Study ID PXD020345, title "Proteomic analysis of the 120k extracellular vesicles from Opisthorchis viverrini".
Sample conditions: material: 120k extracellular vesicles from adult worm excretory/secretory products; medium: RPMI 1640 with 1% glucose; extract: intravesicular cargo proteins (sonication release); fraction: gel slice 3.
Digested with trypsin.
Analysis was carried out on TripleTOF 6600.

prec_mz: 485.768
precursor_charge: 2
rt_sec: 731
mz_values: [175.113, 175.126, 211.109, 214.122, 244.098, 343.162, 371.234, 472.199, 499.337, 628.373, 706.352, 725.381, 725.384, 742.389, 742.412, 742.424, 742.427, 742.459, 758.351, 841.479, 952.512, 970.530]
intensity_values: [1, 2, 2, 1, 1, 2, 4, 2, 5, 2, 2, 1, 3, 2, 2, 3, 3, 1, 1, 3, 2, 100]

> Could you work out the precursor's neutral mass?
Taking the proton mass 1.00728 off the m/z and then multiplying by 2 gives 969.521 Da.

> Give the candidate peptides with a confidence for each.
[Acetyl]-SVNEKPVR (0.99)

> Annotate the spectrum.
175.113 is y1 | 371.234 is y3 | 499.337 is y4 | 628.373 is y5 | 742.424 is y6 | 841.479 is y7 | 343.162 is b3 | 472.199 is b4 | 725.384 is y6-NH3 | 211.109 is b2-H2O | 970.530 is precursor

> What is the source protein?
Oxidoreductase, short chain dehydrogenase/reductase family protein (X801_05569, A0A1S8WW40), residues 2 to 9.